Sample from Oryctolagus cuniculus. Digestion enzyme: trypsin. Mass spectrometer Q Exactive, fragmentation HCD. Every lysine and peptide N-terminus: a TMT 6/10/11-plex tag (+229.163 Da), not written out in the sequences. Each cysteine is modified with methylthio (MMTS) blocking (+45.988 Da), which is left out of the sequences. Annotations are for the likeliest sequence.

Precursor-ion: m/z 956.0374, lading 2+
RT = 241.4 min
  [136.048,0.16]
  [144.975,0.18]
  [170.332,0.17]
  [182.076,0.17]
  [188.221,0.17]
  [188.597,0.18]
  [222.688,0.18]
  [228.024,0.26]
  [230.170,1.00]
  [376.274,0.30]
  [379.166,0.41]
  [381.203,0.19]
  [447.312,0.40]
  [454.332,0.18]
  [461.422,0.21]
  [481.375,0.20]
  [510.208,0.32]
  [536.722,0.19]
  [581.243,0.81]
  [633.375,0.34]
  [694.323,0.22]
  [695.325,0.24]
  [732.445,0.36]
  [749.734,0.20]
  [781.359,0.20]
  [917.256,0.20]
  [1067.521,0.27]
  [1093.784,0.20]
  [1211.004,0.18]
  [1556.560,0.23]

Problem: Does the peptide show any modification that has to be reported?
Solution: No reportable modification.

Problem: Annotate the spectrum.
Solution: y1 at 376.274 | y2 at 447.312 | y4 at 633.375 | y5 at 732.445 | b1 at 379.166 | b2 at 510.208 | b3 at 581.243 | b4 at 694.323 | b5 at 781.359 | tag ion at 230.170

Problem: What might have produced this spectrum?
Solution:
- CMALSTAILVGEAK	0.90

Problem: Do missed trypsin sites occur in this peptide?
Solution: None present.

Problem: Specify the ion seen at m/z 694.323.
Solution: The peak at m/z 694.323 is the ion b4, which here means the first 4 residues (CMAL), charge 1+.

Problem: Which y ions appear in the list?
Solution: y1, y2, y4 and y5.